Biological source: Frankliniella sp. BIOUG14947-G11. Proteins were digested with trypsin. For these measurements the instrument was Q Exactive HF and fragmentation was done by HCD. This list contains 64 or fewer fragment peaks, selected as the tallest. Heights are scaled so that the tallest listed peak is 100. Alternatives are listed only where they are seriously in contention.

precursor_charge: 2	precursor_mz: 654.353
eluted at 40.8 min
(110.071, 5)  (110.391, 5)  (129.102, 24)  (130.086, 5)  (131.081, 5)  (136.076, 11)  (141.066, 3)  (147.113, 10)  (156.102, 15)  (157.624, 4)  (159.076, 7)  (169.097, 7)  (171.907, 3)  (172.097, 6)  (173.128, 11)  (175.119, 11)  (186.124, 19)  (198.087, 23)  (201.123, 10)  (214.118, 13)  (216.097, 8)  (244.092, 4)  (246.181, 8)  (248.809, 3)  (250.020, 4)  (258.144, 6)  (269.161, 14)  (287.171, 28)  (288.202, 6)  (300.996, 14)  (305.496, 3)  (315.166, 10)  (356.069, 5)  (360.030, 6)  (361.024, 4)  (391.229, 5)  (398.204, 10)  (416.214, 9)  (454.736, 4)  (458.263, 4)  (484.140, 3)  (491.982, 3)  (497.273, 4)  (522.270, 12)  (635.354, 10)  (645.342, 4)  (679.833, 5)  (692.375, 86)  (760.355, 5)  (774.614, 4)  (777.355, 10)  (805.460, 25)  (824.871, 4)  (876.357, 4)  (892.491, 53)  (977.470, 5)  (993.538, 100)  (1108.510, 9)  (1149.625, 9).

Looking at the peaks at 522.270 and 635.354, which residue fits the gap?
Difference 113.084, in line with leucine or isoleucine (L/I) (residue mass 113.084).

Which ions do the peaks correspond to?
131.081 [a2], 141.066 [b2-H2O], 159.076 [b2], 173.128 [int(VT-CO)], 175.119 [y1], 198.087 [b3-H2O], 201.123 [int(VT)], 216.097 [b3], 258.144 [int(TGV)], 287.171 [a4], 315.166 [b4], 398.204 [b5-H2O], 416.214 [b5], 497.273 [y8 2+], 522.270 [y3], 635.354 [y4], 645.342 [parent-H2O 2+], 692.375 [y5], 805.460 [y6], 892.491 [y7], 993.538 [y8], 1149.625 [y10]

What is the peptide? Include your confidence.
GTGVTSIGLM[Oxidation]K[Lactyl]R, probability 90%

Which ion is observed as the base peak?
m/z 993.538 is labelled y8, which refers to the last 8 residues (TSIGLMKR), charge 1+.